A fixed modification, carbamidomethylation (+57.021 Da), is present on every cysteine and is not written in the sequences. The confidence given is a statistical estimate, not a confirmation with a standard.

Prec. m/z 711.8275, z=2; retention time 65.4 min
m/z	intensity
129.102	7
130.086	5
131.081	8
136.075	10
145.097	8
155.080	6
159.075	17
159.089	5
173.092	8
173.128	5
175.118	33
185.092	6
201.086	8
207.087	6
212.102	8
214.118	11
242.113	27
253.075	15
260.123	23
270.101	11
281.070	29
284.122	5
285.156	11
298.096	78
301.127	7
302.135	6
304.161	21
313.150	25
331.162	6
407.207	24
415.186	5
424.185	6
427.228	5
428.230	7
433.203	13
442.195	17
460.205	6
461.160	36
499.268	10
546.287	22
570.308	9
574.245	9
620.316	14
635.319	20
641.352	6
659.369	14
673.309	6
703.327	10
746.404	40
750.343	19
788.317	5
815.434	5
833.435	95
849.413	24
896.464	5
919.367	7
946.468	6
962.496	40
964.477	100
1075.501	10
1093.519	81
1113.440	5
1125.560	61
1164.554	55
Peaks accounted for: 136.075 = immonium Y | 175.118 = y1 | 270.101 = a2 | 298.096 = b2 | 407.207 = y3 | 461.160 = b3 | 574.245 = b4 | 635.319 = y5 | 673.309 = b5 | 750.343 = y6 | 849.413 = y7 | 962.496 = y8 | 1125.560 = y9
Leading candidate: CHYLVDLDTMR
Est. probability: 0.99
PTMs: only the fixed ones
Molecular formula: C60H95N17O19S2
Explained intensity: 31%
Bonds covered: 7 of 10
Source protein: Alpha-1,2-mannosyltransferase ALG9 (ALG9, Q9H6U8)
Residues: 533-543
Protein's organism: Homo sapiens
Neutral mass: 1421.640 Da
Residues the ladder does not order: C1-H2, L7-D8, T9-M10
Another precursor seems to contribute: TGTAEMSSILEER, charge 2, m/z 712.34; its peaks: 159.075 = b2 | 260.123 = b3 | 304.161 = y2 | 331.162 = b4 | 433.203 = y3 | 460.205 = b5 | 546.287 = y4 | 659.369 = y5 | 746.404 = y6 | 833.435 = y7 | 964.477 = y8 | 1093.519 = y9 | 1164.554 = y10

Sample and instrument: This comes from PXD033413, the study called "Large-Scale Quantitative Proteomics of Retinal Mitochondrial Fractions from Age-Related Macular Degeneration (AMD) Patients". The sample is from Homo sapiens. The sample: material: retinal pigment epithelium, organelle-enriched fraction; clinical group: early AMD (Minnesota Grading System stage 2). Peptides were generated by digestion with trypsin. Instrument = Orbitrap Fusion Lumos.